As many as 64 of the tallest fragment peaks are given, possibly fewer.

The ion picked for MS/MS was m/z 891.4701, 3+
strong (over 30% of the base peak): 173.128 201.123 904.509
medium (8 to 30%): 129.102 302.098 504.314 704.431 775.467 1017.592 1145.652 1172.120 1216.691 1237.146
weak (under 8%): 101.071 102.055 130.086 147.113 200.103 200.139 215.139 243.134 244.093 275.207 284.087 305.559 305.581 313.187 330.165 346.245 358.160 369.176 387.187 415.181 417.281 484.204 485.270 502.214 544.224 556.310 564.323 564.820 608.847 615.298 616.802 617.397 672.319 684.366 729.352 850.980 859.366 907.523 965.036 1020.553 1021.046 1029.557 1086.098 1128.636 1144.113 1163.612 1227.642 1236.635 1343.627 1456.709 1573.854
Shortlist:
  SLEGDLEDLKDQIAQLEASLSAAKK 99%
PTMs: none | Molecular formula: C114H194N30O43 | Precursor error: -1.2 ppm | Intensity explained: 94% | Neutral mass: 2671.388 Da
Peaks accounted for:
m/z 101.071: imm(Q)
m/z 102.055: imm(E)
m/z 129.102: y_1-H2O
m/z 130.086: y_1-NH3
m/z 147.113: y_1
m/z 173.128: a_2
m/z 200.103: internal AQ
m/z 200.139: internal AK
m/z 201.123: b_2
m/z 215.139: internal LE-CO
m/z 243.134: internal LE
m/z 244.093: internal DQ
m/z 275.207: y_2
m/z 284.087: internal EGD-H2O
m/z 302.098: internal EGD
m/z 313.187: internal QIA
m/z 330.165: b_3
m/z 346.245: y_3
m/z 358.160: internal DLE
m/z 369.176: b_4-H2O
m/z 387.187: b_4
m/z 415.181: internal LEGD
m/z 417.281: y_4
m/z 484.204: b_5-H2O
m/z 485.270: internal LKDQ
m/z 502.214: b_5
m/z 504.314: y_5
m/z 564.323: y_11-H2O++
m/z 564.820: y_11-NH3++
m/z 608.847: y_12++
m/z 615.298: b_6
m/z 617.397: y_6
m/z 672.319: b_12++
m/z 704.431: y_7
m/z 775.467: y_8
m/z 850.980: y_16++
m/z 859.366: b_8
m/z 904.509: y_9
m/z 907.523: y_17++
m/z 965.036: y_18++
m/z 1017.592: y_10
m/z 1020.553: y_19-H2O++
m/z 1021.046: y_19-NH3++
m/z 1029.557: y_19++
m/z 1086.098: y_20++
m/z 1145.652: y_11
m/z 1163.612: y_22-NH3++
m/z 1172.120: y_22++
m/z 1216.691: y_12
m/z 1227.642: y_23-H2O++
m/z 1236.635: y_23++
m/z 1237.146: y_23++ isotope
m/z 1343.627: b_12
m/z 1456.709: b_13

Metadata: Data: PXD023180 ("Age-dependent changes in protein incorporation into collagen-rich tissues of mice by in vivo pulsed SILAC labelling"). The biological material was derived from Mus musculus. The digest was prepared with trypsin. Ions fragmented via HCD.